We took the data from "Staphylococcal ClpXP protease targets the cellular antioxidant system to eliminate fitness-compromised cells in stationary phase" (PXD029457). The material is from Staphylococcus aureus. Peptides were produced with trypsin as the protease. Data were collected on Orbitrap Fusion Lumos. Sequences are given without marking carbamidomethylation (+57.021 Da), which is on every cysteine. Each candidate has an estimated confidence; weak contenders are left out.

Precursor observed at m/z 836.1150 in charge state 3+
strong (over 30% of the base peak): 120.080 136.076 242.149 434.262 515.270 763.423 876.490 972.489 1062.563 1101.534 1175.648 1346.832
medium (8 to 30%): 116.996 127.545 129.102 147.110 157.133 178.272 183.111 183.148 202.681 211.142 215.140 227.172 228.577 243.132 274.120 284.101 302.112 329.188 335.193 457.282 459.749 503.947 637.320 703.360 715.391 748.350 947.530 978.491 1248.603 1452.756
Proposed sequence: IQAALEYGAVDTVIDAIDTIVTSK, probability 0.90
Mods: none
Formula: C111H184N26O39
Calculated monoisotopic mass: 2505.3214 Da
Precursor mass error: +0.7 ppm
Cleavages seen: 9 of 23
Species: Staphylococcus aureus
Precursor neutral mass: 2505.323 Da
Cleavage: one end was not made by the enzyme
Order not fixed by the main ion series: I1-Q2, A3-V13, D18-I20, T22-S23
Peak labels:
y1-H2O+ 129.102
immonium Y 136.076
y1+ 147.110
b2+ 242.149
y3+ 335.193
y4+ 434.262
y7+ 763.423
y8+ 876.490
y9+ 947.530
y10+ 1062.563
y11+ 1175.648